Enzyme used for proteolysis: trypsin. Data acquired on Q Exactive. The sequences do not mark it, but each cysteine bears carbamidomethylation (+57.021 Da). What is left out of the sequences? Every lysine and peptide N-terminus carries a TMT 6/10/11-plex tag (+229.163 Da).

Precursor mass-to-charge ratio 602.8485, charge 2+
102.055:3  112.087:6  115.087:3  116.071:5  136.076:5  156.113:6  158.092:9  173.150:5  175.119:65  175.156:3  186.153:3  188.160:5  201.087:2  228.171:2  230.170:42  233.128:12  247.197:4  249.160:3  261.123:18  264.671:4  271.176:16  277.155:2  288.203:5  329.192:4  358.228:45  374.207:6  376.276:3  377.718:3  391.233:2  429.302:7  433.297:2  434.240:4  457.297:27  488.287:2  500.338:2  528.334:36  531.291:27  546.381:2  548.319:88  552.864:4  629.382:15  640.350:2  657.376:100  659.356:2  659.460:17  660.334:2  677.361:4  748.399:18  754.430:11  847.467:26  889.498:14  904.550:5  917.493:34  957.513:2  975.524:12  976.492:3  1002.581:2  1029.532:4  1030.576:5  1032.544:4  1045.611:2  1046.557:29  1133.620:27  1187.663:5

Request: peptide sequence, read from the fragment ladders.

Converting the precursor at m/z 602.8485 (2+) to neutral mass gives 1203.682 Da.

y ladder (C-terminus first), start = water + proton (19.018):
y1 175.119: +156.101 = R
y2 288.203: +113.084 = L/I
y4 548.319: +260.116 = a gap, perhaps L/I + M(+15.99), or P + Y
y5 677.361: +129.042 = E
y6 748.399: +71.038 = A
y7 847.467: +99.068 = V
Last y ion to whole peptide (MH+): 357.22 = Q with the terminal +229.16

Starting from a proton (1.007), the b series reads from the N-terminus:
b1 358.228: +357.221 = Q with the terminal +229.16
b2 457.297: +99.069 = V
b3 528.334: +71.037 = A
b4 657.376: +129.042 = E
b5 754.430: +97.054 = P
b6 917.493: +163.063 = Y
b7 1030.576: +113.083 = L/I
Subtracting water and the last b ion from MH+: 156.10 = R

The spectrum is assigned to QVAEPYIR, calculated mass 1203.681 Da. The mass differences alone cannot distinguish L from I.

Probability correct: 99%
Peak identities: 102.055 [Imm-E]; 112.087 [Imm-R-NH3]; 136.076 [Imm-Y]; 158.092 [y_1-NH3]; 175.119 [y_1]; 201.087 [int AE]; 230.170 [tag ion]; 233.128 [int PY-CO]; 249.160 [int YI-CO]; 261.123 [int PY]; 271.176 [y_2-NH3]; 277.155 [int YI]; 288.203 [y_2]; 358.228 [b_1]; 374.207 [int PYI]; 429.302 [a_2]; 434.240 [y_3-NH3]; 457.297 [b_2]; 500.338 [a_3]; 528.334 [b_3]; 531.291 [y_4-NH3]; 548.319 [y_4]; 629.382 [a_4]; 640.350 [b_4-NH3]; 657.376 [b_4]; 659.356 [y_5-H2O]; 660.334 [y_5-NH3]; 677.361 [y_5]; 748.399 [y_6]; 754.430 [b_5]; 847.467 [y_7]; 889.498 [a_6]; 917.493 [b_6]; 1002.581 [a_7]; 1030.576 [b_7]